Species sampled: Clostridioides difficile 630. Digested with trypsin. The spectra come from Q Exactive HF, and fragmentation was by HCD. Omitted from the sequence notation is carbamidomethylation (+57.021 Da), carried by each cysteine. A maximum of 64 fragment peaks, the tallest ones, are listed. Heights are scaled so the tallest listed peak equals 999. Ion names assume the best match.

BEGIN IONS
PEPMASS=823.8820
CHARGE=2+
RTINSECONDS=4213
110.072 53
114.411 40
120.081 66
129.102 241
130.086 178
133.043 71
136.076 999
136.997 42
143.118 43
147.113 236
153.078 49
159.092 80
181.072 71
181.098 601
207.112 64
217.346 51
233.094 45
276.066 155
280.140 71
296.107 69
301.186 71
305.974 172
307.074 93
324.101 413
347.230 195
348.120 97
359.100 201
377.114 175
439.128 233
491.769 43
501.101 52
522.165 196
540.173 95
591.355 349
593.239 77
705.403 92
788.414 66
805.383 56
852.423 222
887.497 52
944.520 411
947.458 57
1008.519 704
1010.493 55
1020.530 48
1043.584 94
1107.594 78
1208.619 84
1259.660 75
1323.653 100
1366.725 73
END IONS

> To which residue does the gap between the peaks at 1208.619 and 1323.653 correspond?
The match is aspartate (D): gap 115.034, residue mass 115.027.

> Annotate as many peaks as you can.
147.113  y1
347.230  y3
591.355  y5
705.403  y6
852.423  y7
1008.519  y9
1107.594  y10
1208.619  y11
1323.653  y12
324.101  b2
439.128  b3
540.173  b4
129.102  y1-H2O
130.086  y1-NH3
887.497  y8-CH4SO
944.520  y9-CH4SO
1043.584  y10-CH4SO
1259.660  y12-CH4SO
522.165  b4-H2O
296.107  a2
276.066  internal CD
359.100  internal CDT-H2O
377.114  internal CDT
120.081  imm(F)
133.043  imm(C(cam))
136.076  imm(Y)

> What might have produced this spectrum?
{"YCDTVGVM(ox)NPFSIK": "99%"}